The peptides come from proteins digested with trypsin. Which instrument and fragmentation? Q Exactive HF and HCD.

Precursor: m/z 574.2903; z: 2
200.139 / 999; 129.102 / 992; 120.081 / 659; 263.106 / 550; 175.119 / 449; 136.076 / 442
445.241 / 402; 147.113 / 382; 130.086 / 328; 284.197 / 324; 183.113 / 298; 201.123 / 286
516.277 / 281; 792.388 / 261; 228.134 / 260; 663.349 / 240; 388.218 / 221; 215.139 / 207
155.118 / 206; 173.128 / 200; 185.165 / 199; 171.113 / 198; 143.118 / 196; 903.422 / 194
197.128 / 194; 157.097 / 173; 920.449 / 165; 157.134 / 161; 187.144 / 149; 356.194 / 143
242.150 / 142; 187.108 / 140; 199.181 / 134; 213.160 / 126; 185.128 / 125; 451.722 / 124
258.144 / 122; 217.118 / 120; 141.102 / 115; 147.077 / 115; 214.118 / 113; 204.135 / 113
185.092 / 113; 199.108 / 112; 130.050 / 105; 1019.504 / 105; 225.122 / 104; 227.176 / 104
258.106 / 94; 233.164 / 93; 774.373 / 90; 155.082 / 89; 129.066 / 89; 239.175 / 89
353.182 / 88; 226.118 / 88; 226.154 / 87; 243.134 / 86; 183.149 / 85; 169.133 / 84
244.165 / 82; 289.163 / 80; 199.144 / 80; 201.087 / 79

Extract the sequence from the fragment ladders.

The precursor sits at m/z 574.2903 with charge 2+, so the neutral mass is 1146.566 Da.

y-ion series, C-terminus onward, starting at 19.018 (water plus a proton):
y1 147.113: +128.095 = K
y2 204.135: +57.022 = G
y4 388.218: +184.083 = possibly P + S
y5 445.241: +57.023 = G
y6 516.277: +71.036 = A
y7 663.349: +147.072 = F
y8 792.388: +129.039 = E
y9 920.449: +128.061 = Q
From the last y ion to the whole peptide (MH+): 227.12 = possibly A + R, or L/I + N, or Q + V

In the b series, reading runs from the N-terminus and begins at a proton (1.007):
b2 228.134: +227.127 = possibly A + R, or L/I + N, or Q + V
b3 356.194: +128.060 = Q

What the steps support is [227.127 Da]QEFAG[184.083 Da]GK; they leave the rest open.

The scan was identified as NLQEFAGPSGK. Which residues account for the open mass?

NL accounts for the 227.127 gap (calc. 227.127).
PS accounts for the 184.083 gap (calc. 184.085).
Calculated mass 1146.567 Da; observed 1146.566 Da.

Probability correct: 99%
Explained peaks: a2+ 200.139; y1-H2O+ 129.102; imm. F 120.081; y5+ 445.241; y1+ 147.113; y1-NH3+ 130.086; y6+ 516.277; y8+ 792.388; b2+ 228.134; y7+ 663.349; y4+ 388.218; y9-NH3+ 903.422; y9+ 920.449; b3+ 356.194; y2-NH3+ 187.108; y9-H2O++ 451.722; y5-H2O++ 214.118; y2+ 204.135; y8-H2O+ 774.373; int. AGP 226.118